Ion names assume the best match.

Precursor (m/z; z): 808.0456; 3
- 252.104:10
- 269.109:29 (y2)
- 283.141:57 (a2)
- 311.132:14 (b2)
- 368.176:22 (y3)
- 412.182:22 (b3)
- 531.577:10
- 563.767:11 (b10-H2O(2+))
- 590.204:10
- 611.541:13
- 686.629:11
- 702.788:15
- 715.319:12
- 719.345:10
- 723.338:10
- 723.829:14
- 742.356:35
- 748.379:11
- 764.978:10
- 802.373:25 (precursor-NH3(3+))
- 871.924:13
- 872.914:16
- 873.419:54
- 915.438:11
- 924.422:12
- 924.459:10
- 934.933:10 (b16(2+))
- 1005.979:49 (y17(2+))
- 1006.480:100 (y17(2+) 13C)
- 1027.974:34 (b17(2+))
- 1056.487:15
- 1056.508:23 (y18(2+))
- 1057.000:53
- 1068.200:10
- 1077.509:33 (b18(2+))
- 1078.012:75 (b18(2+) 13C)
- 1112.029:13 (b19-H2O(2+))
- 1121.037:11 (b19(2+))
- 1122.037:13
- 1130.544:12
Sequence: YFTPAEVAQHNRPEDLWVSY (0.90)
Mods: none; Elemental formula: C112H156N28O33; Precursor error: -9.9 ppm; Explained intensity: 58%; Bonds covered: 6 of 19; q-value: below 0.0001; Peptide ends: one end was not made by the enzyme; Residues the ladder does not order: Y1-F2, P4-L16

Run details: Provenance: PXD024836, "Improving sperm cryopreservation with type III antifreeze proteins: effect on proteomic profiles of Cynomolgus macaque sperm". Conditions of this sample: organism: Macaca fascicularis; material: sperm. The peptides result from digestion with trypsin. Acquisition was done on timsTOF Pro.